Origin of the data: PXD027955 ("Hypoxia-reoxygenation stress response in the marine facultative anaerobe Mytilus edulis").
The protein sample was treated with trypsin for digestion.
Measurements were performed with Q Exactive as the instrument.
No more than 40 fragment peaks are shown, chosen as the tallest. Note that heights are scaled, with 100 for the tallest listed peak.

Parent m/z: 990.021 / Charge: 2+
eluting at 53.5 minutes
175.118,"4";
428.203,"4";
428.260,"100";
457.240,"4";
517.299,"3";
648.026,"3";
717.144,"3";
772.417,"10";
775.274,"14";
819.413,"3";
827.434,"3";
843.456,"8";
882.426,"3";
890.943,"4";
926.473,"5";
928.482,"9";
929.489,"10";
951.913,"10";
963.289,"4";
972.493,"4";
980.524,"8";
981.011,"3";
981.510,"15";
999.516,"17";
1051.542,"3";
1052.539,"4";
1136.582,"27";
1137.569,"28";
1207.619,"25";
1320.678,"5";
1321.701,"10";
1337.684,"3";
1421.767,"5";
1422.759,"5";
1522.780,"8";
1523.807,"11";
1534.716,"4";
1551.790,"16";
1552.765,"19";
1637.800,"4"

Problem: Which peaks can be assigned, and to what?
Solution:
175.118,y1
428.260,y4
457.240,b5
772.417,b8
819.413,y16(2+)
827.434,y8
843.456,b9
928.482,y9
929.489,y9 13C
980.524,b10
981.011,precursor-18(2+)
981.510,precursor-17(2+)
999.516,y10
1051.542,b11
1052.539,b11 13C
1136.582,y11
1207.619,y12
1320.678,y13
1337.684,b14
1421.767,y14
1422.759,y14 13C
1522.780,y15
1551.790,b16
1637.800,y16

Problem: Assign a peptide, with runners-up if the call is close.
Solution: KAAADTTLAHATANVDPVGR (secure, 99%)

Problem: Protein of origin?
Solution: Guanine nucleotide-binding protein subunit beta (MEDL_43273, A0A8S3TNI9), residues 36 to 55.

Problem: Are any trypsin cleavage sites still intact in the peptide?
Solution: No cut occurred after K1, so the count is 1.

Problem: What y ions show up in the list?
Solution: y1, y4, y8, y9, y10, y11, y12, y13, y14, y15 and y16.